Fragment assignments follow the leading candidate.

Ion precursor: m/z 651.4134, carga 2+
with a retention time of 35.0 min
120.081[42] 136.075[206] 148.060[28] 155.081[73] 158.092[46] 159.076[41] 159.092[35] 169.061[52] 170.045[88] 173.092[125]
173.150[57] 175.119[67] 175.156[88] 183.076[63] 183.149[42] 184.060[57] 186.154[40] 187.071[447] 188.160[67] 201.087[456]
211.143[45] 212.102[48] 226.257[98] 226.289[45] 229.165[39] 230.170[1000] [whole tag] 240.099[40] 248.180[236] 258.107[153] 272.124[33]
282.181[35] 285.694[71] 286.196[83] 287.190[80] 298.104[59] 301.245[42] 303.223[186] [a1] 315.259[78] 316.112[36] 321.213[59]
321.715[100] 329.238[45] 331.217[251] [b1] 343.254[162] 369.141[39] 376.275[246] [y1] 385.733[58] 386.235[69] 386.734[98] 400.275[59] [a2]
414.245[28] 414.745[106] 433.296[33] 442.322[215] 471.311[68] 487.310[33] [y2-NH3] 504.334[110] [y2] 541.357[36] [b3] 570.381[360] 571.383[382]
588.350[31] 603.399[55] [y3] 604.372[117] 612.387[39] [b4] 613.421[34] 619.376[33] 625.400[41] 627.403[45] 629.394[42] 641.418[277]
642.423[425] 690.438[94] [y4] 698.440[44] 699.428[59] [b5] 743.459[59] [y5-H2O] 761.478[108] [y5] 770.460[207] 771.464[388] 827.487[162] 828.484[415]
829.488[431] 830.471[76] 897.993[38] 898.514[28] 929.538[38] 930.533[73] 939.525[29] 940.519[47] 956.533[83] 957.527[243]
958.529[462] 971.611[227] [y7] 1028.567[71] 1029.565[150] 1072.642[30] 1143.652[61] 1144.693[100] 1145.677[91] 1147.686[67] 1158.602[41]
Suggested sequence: [+229.1629]-TPLASVQK[+229.1629]
Assignment confidence: 0.90
Alternative assignments: -
Elemental formula: C53[13C]8H106N12[15N]2O16
Monoisotopic mass: 1300.8120 Da
Precursor mass error: +0.2 ppm
Bond coverage: 6 of 7
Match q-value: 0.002
From protein: F-box only protein 5 (FBXO5, Q9UKT4)
Protein positions: 323-330
Taxon: Homo sapiens
Stretches of unproven order: P2-L3

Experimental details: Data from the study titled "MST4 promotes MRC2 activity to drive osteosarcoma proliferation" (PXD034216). Biological source: Homo sapiens. Recorded for this sample: strain: SaOS-2; material: osteosarcoma cells; tmt mix: MST4 overexpression and empty vector control, three replicates each. Proteins were proteolysed with trypsin. Peptides were fragmented with HCD and the spectra were recorded on Orbitrap Fusion.